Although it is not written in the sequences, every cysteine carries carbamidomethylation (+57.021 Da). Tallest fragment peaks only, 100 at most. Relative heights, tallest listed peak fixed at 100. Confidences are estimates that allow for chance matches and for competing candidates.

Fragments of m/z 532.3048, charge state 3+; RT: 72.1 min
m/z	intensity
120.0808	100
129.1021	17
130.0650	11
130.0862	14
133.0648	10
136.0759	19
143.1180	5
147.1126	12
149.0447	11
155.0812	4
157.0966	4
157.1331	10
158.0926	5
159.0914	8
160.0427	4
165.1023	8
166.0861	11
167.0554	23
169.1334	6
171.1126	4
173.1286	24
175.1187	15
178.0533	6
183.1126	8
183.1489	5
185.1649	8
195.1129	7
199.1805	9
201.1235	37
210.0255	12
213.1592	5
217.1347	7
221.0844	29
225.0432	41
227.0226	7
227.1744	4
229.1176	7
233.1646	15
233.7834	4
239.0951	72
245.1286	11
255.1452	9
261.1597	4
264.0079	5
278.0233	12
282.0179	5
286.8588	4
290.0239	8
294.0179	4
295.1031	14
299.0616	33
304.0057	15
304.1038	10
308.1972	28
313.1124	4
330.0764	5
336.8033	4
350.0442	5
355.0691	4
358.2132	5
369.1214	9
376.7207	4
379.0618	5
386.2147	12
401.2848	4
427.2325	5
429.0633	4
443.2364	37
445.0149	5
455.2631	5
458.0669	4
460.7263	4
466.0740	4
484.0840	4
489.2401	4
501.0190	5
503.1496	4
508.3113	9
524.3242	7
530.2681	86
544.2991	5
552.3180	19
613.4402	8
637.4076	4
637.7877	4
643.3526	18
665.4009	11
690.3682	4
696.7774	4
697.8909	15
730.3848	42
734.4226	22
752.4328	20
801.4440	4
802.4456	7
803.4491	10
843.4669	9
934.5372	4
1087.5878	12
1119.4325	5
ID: ISPPLPFLSLSGGGPR (confident, 99%)
Modified residues: none; Chemical formula: C74H119N19O20; Bond coverage: 10 of 15; Source protein: Cytoplasmic polyadenylation element-binding protein 1 (CPEB1, Q9BZB8); Location: 207-222; Organism: Homo sapiens; Measured neutral mass: 1593.893 Da; Order taken from the database: I1-S2, P3-L5, P6-F7, G14-P15
What each peak is:
175.12	y1
165.10	y3 2+
386.21	y4
443.24	y5
530.27	y6
643.35	y7
730.38	y8
843.47	y9
1087.59	y11
544.30	y11 2+
697.89	y14 2+
201.12	b2
508.31	b5
752.43	b7
158.09	y1-NH3
255.15	y2-NH3
183.11	b2-H2O
734.42	b7-H2O
934.54	b9-H2O
173.13	a2
308.20	int PPL
358.21	int LPF
455.26	int PLPF
552.32	int PPLPF
665.40	int PPLPFL
120.08	immonium F

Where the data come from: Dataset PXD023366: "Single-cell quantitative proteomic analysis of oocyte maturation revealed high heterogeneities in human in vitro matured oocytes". Source organism: Homo sapiens. Sample details: material: oocyte (single cell); time: germinal vesicle stage; treatment: none (immature). Proteins were subjected to digestion with trypsin. Instrument: Q Exactive HF, HCD.